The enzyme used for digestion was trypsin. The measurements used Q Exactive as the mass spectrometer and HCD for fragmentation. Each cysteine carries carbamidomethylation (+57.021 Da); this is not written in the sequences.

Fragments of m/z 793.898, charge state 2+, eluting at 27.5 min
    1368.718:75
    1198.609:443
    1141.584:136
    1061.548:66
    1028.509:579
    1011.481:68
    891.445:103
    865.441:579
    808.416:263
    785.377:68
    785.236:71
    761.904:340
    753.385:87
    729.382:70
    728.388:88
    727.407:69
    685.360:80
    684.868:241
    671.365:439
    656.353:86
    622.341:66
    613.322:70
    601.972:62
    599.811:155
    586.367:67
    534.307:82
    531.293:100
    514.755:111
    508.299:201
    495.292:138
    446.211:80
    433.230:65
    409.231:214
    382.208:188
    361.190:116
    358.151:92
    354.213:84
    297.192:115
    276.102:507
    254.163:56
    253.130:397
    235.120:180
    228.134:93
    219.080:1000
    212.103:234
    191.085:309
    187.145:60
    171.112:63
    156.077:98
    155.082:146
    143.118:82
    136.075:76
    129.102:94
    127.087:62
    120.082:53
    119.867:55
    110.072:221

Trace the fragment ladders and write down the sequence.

The precursor ion (m/z 793.898, charge 2+) has a neutral mass of 1585.781 Da.

y-ion series, C-terminus onward, starting at 19.018 (water plus a proton):
y1 156.077: +137.059 = H
y2 253.130: +97.053 = P
y3 409.231: +156.101 = R
y4 508.299: +99.068 = V
y5 671.365: +163.066 = Y
y6 808.416: +137.051 = H
y7 865.441: +57.025 = G
y8 1028.509: +163.068 = Y
y9 1141.584: +113.075 = L/I
y10 1198.609: +57.025 = G
y12 1368.718: +170.109 = maybe A + V, or G + L/I; order not shown
Going from the last y ion to the whole peptide (MH+): 218.07 = maybe A + M(+15.99), or M + S; order not shown

The b ladder begins at 1.007 (a proton) and is read from the N-terminus:
b2 219.080: +218.073 = maybe A + M(+15.99), or M + S; order not shown
b3 276.102: +57.022 = G
b5 446.211: +170.109 = maybe A + V, or G + L/I; order not shown

Given the precursor mass, the b ion at 276.102 and the y ion at 1198.609 break bonds that are 113.09 apart: L/I

Putting the steps together: {218.073}GLGLYGHYVRPH. This is not a full sequence. Any L could be I.

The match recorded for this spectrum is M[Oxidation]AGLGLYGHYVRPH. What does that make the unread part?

M[Oxidation]A weighs 218.073, for the gap of 218.073.
Calculated mass 1585.782 Da; observed 1585.781 Da.

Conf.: 0.99
Assignments: 156.077 y1 | 253.130 y2 | 409.231 y3 | 508.299 y4 | 671.365 y5 | 808.416 y6 | 865.441 y7 | 433.230 y7++ | 1028.509 y8 | 514.755 y8++ | 1141.584 y9 | 1198.609 y10 | 599.811 y10++ | 656.353 y11++ | 1368.718 y12 | 684.868 y12++ | 219.080 b2 | 276.102 b3 | 446.211 b5 | 235.120 y2-H2O | 1011.481 y8-NH3 | 155.082 b2-CH4SO | 212.103 b3-CH4SO | 382.208 b5-CH4SO | 495.292 b6-CH4SO | 191.085 a2 | 761.904 p-CH4SO++ | 143.118 int(GL-CO) | 171.112 int(GL) | 228.134 int(GLG) | 254.163 int(RP) | 358.151 int(YGH) | 110.072 imm. H | 136.075 imm. Y